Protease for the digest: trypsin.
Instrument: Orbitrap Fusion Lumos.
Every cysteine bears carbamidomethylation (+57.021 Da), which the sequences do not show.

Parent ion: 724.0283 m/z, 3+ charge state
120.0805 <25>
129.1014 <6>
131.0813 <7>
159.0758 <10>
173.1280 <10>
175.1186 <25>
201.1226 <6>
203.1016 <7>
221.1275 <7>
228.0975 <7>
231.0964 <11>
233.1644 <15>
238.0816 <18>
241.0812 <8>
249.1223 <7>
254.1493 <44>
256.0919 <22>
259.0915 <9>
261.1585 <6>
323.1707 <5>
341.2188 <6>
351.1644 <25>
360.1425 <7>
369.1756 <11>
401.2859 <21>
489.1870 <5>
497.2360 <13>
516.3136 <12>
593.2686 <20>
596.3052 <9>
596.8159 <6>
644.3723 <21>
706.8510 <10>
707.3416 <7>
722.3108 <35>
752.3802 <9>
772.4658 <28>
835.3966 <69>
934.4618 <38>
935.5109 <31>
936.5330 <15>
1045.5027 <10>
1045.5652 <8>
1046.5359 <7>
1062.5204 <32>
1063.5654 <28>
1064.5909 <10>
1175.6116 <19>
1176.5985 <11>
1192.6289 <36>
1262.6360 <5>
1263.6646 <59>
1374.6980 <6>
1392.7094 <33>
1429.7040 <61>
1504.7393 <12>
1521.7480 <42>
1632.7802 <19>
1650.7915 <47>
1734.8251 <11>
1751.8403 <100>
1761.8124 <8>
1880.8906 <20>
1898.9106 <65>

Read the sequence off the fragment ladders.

The precursor at m/z 724.0283 with charge 3+ has a neutral mass of 2169.063 Da.

y ladder, starting at 19.018 for water plus a proton, read from the C-terminus:
y1 175.1186: +156.1008 = R
y3 401.2859: +226.1673 = a gap consistent with L/I + L/I
y4 516.3136: +115.0277 = D
y5 644.3723: +128.0587 = Q
y6 772.4658: +128.0935 = K
y ion 1192.6289: +420.1631 = a gap that this step does not resolve
y ion 1263.6646: +71.0357 = A
y ion 1392.7094: +129.0448 = E
y ion 1521.7480: +129.0386 = E
y ion 1650.7915: +129.0435 = E
y ion 1751.8403: +101.0488 = T
y ion 1898.9106: +147.0703 = F
From the final y ion to the whole peptide (MH+): 271.16 = a gap that this step does not resolve

Partial sequence: (271.16 Da)FTEEEA(420.1631 Da)KQD(226.1673 Da)R.

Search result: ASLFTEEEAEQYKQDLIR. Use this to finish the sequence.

ASL accounts for the 271.16 gap (calc. 271.153).
EQY accounts for the 420.1631 gap (calc. 420.164).
LI accounts for the 226.1673 gap (calc. 226.168).
Total: 2169.059 Da calculated, 2169.063 Da from the precursor.

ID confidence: 99%
Peak labels: y1 = 175.1186; y3 = 401.2859; y4 = 516.3136; y5 = 644.3723; y6 = 772.4658; y9 = 1192.6289; y9++ = 596.8159; y10 = 1263.6646; y11 = 1392.7094; y12 = 1521.7480; y13 = 1650.7915; y14 = 1751.8403; y15 = 1898.9106; b2 = 159.0758; y9-NH3 = 1175.6116; y11-H2O = 1374.6980; y12-H2O++ = 752.3802; y13-H2O = 1632.7802; y14-NH3 = 1734.8251; y15-H2O = 1880.8906; b3-H2O = 254.1493; a2 = 131.0813; int SL-CO = 173.1280; int SL = 201.1226; int TE-CO = 203.1016; int FT-CO = 221.1275; int TE = 231.0964; int LF-CO = 233.1644; int EE-H2O = 241.0812; int FT = 249.1223; int EE = 259.0915; int LF = 261.1585; Imm-F = 120.0805